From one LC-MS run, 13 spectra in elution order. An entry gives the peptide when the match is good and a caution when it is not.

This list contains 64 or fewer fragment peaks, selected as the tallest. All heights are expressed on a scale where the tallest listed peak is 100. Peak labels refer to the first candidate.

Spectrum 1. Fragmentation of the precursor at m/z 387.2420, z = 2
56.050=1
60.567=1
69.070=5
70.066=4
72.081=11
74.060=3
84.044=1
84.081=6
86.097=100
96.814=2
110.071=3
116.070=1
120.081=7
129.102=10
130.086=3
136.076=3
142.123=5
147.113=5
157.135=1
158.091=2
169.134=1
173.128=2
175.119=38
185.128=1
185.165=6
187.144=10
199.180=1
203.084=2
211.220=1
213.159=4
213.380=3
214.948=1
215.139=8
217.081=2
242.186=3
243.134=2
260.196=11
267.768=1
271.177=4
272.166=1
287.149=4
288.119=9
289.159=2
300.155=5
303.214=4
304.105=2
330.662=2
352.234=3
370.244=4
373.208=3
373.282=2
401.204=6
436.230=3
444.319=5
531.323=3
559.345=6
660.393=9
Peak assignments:
y1 +K: 147.11
y2 +L: 260.20
y3 +I: 373.28
y4 +A: 444.32
y5 +D: 559.35
y6 +T: 660.39
b2 +IT: 215.14
b4 +DA: 401.20
y1-H2O: 129.10
y1-NH3: 130.09
y2-H2O: 242.19
a2: 187.14
a4: 373.21
int. AI-CO: 157.14
int. AI: 185.13
int. TD: 217.08
int. TDA: 288.12
int. DAI: 300.16
T immonium: 74.06
K-NH3 immonium: 84.08
L/I immonium: 86.10
Call: ITDAILK
Chance of being right: 95%

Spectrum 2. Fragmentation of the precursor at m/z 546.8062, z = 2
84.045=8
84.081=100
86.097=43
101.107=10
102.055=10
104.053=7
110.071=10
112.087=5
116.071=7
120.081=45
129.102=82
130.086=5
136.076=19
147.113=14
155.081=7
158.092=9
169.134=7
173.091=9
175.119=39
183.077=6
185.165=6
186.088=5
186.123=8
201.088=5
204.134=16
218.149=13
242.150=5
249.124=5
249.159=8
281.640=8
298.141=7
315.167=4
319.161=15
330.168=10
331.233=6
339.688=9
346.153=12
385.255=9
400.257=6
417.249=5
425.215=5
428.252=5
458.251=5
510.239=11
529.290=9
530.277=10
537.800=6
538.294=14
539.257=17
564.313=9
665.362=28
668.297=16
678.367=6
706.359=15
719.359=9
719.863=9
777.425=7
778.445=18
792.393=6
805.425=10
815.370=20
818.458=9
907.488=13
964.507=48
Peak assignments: -
Call: no peptide assigned

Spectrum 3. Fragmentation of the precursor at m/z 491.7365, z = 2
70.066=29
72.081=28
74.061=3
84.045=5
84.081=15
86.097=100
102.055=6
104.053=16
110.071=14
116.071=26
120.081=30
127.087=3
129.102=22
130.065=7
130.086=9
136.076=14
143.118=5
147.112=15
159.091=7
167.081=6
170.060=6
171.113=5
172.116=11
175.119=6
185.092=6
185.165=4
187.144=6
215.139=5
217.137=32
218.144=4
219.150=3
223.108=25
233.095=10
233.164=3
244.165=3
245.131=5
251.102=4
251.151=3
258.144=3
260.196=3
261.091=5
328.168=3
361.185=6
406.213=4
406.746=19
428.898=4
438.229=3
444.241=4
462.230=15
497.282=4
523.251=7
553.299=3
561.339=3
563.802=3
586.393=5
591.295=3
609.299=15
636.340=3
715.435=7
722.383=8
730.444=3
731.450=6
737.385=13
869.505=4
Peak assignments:
y1 +R: 175.12
y3 +GE: 361.19
y4 +T: 462.23
y5 +F: 609.30
y6 +L: 722.38
b2 +EM: 261.09
y4-NH3²⁺: 223.11
y5-H2O: 591.30
a1: 102.06
a2: 233.10
T immonium: 74.06
E-H2O immonium: 84.05
L/I immonium: 86.10
M immonium: 104.05
F immonium: 120.08
Call: EMLFTGER
Chance of being right: 85%

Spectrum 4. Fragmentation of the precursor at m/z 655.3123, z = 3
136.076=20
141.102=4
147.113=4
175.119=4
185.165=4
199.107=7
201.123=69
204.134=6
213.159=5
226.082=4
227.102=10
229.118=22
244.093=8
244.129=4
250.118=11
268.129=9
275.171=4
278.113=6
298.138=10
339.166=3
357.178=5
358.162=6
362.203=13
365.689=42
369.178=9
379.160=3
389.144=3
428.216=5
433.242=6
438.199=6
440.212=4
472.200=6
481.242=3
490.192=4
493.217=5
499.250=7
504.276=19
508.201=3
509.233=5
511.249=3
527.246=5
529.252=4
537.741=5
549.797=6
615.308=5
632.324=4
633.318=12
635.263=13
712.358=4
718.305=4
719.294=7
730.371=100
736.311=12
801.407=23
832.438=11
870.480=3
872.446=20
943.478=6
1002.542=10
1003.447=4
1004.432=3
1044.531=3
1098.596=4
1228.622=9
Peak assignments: -
Call: unassigned

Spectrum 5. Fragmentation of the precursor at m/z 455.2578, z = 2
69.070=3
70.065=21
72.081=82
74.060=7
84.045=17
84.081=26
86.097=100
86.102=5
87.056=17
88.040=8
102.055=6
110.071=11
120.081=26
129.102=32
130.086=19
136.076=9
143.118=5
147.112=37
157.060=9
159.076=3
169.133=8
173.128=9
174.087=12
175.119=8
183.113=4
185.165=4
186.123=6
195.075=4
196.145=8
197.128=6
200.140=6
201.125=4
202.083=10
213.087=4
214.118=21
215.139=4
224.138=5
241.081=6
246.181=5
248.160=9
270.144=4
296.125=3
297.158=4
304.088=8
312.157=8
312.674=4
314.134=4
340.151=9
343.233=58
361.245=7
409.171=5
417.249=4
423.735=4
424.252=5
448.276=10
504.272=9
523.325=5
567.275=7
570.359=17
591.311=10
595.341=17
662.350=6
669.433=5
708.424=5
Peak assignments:
y1 +K: 147.11
y2 +T: 248.16
y3 +I: 361.25
y4 +S: 448.28
y5 +F: 595.34
y6 +L: 708.42
b2 +NS: 202.08
b6: 662.35
y1-H2O: 129.10
y1-NH3: 130.09
y3-H2O: 343.23
b3-H2O: 297.16
a1: 87.06
a2: 174.09
int. SL-CO: 173.13
int. SL-H2O: 183.11
int. IT-H2O: 197.13
int. SL: 201.13
int. IT: 215.14
T immonium: 74.06
K-NH3 immonium: 84.08
L/I immonium: 86.10
F immonium: 120.08
Call: NSLFSITK
Chance of being right: 90%

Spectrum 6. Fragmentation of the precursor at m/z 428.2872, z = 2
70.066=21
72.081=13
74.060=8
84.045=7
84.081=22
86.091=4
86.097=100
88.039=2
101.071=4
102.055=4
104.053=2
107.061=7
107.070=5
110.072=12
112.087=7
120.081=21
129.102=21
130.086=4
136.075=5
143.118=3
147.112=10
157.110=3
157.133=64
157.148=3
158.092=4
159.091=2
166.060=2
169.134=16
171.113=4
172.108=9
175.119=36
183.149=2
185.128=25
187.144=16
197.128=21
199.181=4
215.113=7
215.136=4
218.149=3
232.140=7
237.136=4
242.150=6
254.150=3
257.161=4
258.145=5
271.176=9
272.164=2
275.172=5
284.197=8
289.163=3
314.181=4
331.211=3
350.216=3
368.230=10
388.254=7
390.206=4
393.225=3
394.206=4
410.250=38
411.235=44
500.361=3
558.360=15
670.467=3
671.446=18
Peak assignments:
y1 +K: 147.11
y2 +Q: 275.17
y3 +L: 388.25
y5 +GI: 558.36
y6 +L: 671.45
b2 +AI: 185.13
y1-H2O: 129.10
y1-NH3: 130.09
y2-H2O: 257.16
y2-NH3: 258.15
a2: 157.13
int. ILG: 284.20
Q-NH3 immonium: 84.05
K-NH3 immonium: 84.08
L/I immonium: 86.10
Q immonium: 101.07
Call: AILGILQK
Chance of being right: 80%

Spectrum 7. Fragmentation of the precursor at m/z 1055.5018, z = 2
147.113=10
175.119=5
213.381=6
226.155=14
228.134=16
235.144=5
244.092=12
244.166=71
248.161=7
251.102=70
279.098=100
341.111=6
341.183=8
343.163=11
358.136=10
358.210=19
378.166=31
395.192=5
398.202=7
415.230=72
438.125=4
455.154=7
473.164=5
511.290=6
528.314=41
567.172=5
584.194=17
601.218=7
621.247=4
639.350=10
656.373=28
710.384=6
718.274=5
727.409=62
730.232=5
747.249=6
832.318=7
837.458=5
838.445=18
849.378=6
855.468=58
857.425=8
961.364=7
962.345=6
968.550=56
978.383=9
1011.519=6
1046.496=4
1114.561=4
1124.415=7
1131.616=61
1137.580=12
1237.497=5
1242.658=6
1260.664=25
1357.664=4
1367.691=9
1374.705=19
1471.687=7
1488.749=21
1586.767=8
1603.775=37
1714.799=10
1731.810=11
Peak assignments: -
Call: no reliable match
A peptide near this m/z would explain some peaks: DYVQDNNEYLQAQIGNPK (2+), giving y1 147.11, y2 244.17, b2 279.10, y3 358.21, b3 378.17, y4 415.23, y5 528.31, b5 621.25, y6 656.37, y7 727.41, y8 855.47, y9 968.55, b8 978.38, y10 1131.62, y11 1260.66, y12 1374.71, y13 1488.75, y14 1603.78

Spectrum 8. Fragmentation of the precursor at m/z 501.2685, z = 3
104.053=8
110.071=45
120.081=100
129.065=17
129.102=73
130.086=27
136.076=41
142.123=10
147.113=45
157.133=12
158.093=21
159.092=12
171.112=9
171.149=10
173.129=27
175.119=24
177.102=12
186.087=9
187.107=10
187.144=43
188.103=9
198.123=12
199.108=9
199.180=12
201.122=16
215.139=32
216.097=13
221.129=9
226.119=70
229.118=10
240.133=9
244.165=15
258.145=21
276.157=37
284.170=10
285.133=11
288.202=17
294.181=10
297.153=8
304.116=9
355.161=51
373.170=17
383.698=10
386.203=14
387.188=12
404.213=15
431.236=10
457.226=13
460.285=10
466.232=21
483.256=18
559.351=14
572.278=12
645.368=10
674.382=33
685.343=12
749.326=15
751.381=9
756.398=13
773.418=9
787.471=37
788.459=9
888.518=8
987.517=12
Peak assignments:
y1 +K: 147.11
y2 +H: 284.17
y3 +F: 431.24
y5 +TI: 645.37
y6 +Q: 773.42
y8 +DV: 987.52
b2 +NT: 216.10
y1-H2O: 129.10
y1-NH3: 130.09
y6-NH3: 756.40
b3-H2O: 297.15
a2: 188.10
H immonium: 110.07
F immonium: 120.08
Call: NTVSIDVQTIFHK
Chance of being right: 90%

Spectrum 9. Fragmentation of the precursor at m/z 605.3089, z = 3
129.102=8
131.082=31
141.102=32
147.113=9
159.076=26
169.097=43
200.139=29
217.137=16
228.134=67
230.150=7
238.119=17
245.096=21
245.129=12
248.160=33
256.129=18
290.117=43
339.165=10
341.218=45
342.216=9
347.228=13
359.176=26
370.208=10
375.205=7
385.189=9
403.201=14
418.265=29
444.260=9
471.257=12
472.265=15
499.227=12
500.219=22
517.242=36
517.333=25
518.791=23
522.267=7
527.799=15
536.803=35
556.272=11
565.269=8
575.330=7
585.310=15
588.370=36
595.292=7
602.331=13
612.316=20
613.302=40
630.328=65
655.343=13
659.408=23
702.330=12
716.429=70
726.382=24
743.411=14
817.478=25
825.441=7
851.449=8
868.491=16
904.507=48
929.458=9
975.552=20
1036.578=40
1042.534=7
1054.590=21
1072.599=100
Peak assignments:
y5: 565.27
y6 +H: 702.33
y8 +NI: 929.46
y9 +L: 1042.53
Call: VDDTVEILNIHGEGFR
Chance of being right: 60%
Looks chimeric with: SAMLNIIPASTGAAVAVTK (3+), giving y1 147.11, b2 159.08, y2 248.16, b3 290.12, y3 347.23, b4 403.20, y4 418.27, b5 517.24, y5 517.33, y6 588.37, b6 630.33, y7 659.41, y8 716.43, b7 743.41, y9 817.48, y10 904.51, y11 975.55, y12 1072.60

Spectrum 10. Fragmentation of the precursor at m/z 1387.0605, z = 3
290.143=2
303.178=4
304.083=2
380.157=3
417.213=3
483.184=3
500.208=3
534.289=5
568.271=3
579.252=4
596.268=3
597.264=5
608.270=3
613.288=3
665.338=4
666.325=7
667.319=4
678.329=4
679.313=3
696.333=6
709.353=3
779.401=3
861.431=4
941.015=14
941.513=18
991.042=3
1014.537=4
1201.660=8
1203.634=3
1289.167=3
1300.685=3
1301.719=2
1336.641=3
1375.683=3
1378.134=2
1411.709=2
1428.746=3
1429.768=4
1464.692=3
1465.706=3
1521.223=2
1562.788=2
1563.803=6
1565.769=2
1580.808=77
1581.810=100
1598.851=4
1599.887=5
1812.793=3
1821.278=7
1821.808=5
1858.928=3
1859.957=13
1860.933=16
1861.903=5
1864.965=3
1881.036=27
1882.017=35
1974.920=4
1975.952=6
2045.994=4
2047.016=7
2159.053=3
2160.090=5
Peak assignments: -
Call: unknown

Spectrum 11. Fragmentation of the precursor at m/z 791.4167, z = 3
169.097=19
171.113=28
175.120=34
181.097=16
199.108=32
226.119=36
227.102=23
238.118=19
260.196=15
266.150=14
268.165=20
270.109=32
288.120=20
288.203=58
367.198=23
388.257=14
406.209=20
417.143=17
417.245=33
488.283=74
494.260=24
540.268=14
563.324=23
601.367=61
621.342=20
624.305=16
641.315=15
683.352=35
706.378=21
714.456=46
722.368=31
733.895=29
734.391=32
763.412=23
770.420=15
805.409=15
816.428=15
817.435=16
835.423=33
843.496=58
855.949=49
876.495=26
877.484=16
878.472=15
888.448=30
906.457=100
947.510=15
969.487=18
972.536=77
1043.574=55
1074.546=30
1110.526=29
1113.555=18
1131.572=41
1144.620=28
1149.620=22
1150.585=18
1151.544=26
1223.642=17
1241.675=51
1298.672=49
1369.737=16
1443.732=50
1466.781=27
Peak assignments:
y2 +LK: 260.20
y3 +Q: 388.26
y4²⁺ +F: 268.17
y6 +NN: 763.41
y7 +I: 876.50
y10 +TTA: 1149.62
b6: 683.35
b10: 1110.53
b15²⁺: 805.41
b20²⁺: 1113.56
Call: ALFHDVPSNEITTAINNFQLK
Chance of being right: 90%

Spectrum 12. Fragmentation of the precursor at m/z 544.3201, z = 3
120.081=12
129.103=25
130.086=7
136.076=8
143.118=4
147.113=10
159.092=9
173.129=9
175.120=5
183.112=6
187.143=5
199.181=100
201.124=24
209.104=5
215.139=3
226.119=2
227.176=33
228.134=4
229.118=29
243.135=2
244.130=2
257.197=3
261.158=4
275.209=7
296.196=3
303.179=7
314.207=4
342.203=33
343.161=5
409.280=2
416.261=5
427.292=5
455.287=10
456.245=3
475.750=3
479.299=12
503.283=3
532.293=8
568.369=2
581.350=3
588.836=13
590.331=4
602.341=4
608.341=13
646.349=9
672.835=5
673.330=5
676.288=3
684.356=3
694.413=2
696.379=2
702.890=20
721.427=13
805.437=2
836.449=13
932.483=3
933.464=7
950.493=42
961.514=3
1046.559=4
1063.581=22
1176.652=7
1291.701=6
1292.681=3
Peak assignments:
y1 +K: 147.11
y9: 1063.58
y9²⁺: 532.29
y10 +I: 1176.65
y10²⁺: 588.84
y12²⁺ +VE: 702.89
b2 +LL: 227.18
b4 +VE: 455.29
b5 +I: 568.37
y1-H2O: 129.10
y1-NH3: 130.09
y2-H2O: 244.13
y9-NH3: 1046.56
a2: 199.18
int. VEIN: 456.25
F immonium: 120.08
Call: LLVEINTRLGFLDK
Chance of being right: 55%

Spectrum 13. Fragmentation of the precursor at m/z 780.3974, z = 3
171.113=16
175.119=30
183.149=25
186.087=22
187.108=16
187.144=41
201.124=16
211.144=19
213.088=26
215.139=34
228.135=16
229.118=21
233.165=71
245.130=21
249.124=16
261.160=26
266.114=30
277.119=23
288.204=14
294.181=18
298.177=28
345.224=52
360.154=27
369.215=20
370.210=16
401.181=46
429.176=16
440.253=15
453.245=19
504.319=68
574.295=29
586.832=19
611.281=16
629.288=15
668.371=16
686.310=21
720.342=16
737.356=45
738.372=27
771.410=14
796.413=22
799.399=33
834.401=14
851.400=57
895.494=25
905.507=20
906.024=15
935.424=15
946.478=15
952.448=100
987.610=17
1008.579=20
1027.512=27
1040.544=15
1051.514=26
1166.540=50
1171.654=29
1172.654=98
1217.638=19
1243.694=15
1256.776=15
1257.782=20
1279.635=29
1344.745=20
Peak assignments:
y1 +R: 175.12
y2 +L: 288.20
y3 +G: 345.22
y5 +ND: 574.30
y6 +Y: 737.36
y7 +N: 851.40
y8 +T: 952.45
y9 +V: 1051.51
y10 +D: 1166.54
y11 +I: 1279.64
b2 +LF: 261.16
b9: 946.48
y6-NH3: 720.34
y8-NH3: 935.42
a2: 233.17
int. FPD: 360.15
int. PTAGI: 440.25
Call: LFPDFPTAGIIDVTNYNDGLR picked at isotope +1
Chance of being right: 90%

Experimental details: Sample origin: Maribacter sp. MAR_2009_72. The study asks how particle-associated Maribacter strains degrade laminarin without a canonical polysaccharide utilization locus. Maribacter sp. MAR_2009_72 was grown on limiting casamino acids alone or with added laminarin, glucose or galactose, in triplicate cultures, and whole-cell proteomes were compared. Recorded for this sample: strain: MAR_2009_72 (DSM 29384); material: cells; medium: HaHa_100V with 0.3 g/L casamino acids; treatment: galactose; dose: 2 g/L; time: harvest at OD600 0.25. The proteins were cleaved with trypsin. The instrument in this experiment was Q Exactive HF; ions were fragmented by HCD.